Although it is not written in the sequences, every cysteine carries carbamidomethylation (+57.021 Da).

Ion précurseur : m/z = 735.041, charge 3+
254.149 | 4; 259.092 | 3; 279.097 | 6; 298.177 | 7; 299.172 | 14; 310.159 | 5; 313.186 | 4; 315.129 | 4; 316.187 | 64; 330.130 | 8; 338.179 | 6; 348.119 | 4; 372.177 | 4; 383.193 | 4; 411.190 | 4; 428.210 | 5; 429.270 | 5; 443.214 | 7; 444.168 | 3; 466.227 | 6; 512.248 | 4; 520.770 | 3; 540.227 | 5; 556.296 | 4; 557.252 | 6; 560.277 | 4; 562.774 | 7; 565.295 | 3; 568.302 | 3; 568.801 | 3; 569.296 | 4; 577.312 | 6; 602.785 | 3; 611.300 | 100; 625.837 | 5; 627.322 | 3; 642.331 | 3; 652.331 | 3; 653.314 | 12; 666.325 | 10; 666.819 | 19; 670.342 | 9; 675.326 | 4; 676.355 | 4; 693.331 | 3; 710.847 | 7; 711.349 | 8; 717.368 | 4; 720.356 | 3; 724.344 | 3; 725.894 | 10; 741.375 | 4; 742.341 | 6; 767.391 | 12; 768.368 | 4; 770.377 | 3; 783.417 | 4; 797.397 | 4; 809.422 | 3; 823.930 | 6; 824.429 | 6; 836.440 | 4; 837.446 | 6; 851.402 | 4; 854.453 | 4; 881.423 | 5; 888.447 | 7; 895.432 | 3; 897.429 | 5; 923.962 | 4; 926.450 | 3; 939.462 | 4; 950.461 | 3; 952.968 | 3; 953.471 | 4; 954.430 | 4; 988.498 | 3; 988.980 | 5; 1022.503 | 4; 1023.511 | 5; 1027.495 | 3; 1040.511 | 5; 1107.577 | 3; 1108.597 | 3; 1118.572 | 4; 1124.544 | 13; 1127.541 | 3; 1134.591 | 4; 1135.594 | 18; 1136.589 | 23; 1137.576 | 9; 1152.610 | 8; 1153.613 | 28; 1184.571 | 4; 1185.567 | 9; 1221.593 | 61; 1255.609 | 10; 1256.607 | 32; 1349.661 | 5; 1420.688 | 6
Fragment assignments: y2 at 338.179, y6 at 797.397, y7 at 926.450, y8 at 1027.495, y9 at 1124.544, y9++ at 562.774, y10 at 1221.593, y10++ at 611.300, y11 at 1349.661, y11++ at 675.326, y12 at 1420.688, y12++ at 710.847, y13++ at 767.391, y14++ at 823.930, y15++ at 888.447, y16++ at 952.968, y17++ at 988.498, b3 at 299.172, b4 at 428.210, b5 at 557.252, b6 at 670.342, b7 at 783.417, b8 at 854.453, y4-H2O at 577.312, y10-NH3++ at 602.785, y11-H2O++ at 666.325, y11-NH3++ at 666.819, b4-NH3 at 411.190, b5-NH3 at 540.227, b6-H2O at 652.331, b6-NH3 at 653.314, b8-H2O at 836.440, b8-NH3 at 837.446, EE internal at 259.092, IAQ internal at 313.186, NAE internal at 315.129, AEE internal at 330.130, EEL internal at 372.177, AEEL internal at 443.214, y12++ isotope at 711.349, y14++ isotope at 824.429, y16++ isotope at 953.471
Peptide matches:
#1 LNAEELIAQPPTEAMKEYR [0.99]
Formula: C96H155N25O32S
Theoretical neutral mass: 2202.0991 Da
Bonds covered: 13 of 18
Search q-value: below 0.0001
Protein's organism: Myxococcus xanthus

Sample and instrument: Taxon: Myxococcus xanthus. Recorded for this sample: material: cells; treatment: biotin 100 µM and cephalexin 35 µg/ml; time: 4 h; medium: 1% CTT liquid medium; extract: streptavidin enrichment of biotinylated proteins, on-bead tryptic digest. Proteins were subjected to digestion with trypsin. Spectra from Orbitrap Exploris 480, fragmentation method HCD.